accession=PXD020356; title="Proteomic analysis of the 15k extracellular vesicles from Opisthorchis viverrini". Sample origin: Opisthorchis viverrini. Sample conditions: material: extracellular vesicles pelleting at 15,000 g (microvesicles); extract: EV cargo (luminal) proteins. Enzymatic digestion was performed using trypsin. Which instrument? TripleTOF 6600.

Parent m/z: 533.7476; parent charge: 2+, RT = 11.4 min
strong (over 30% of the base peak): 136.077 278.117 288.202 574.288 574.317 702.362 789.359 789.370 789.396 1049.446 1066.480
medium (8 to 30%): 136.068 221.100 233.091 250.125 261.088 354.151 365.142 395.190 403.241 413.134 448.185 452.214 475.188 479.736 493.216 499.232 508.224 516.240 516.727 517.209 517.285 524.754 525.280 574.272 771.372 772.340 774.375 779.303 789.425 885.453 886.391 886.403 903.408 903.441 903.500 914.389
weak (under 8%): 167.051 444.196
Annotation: {"y7+": 789.396, "immonium Y": 136.077, "b2+": 278.117, "y5+": 574.288, "y6+": 702.362, "y2+": 288.202, "y8+": 903.441, "b2-NH3+": 261.088, "b4-H2O+": 475.188, "b3+": 365.142, "b7+": 779.303, "p-H2O++": 524.754, "y8++": 452.214, "y8-NH3+": 886.403, "y7-H2O+": 771.372, "y7++": 395.190}
ID: YNSQGNDLR
ID confidence: very high, 99%
Other candidates: none close
PTMs: none
Molecular formula: C43H67N15O17
Mass error: -3.1 ppm
Explained intensity: 49%
Observed mass: 1065.481 Da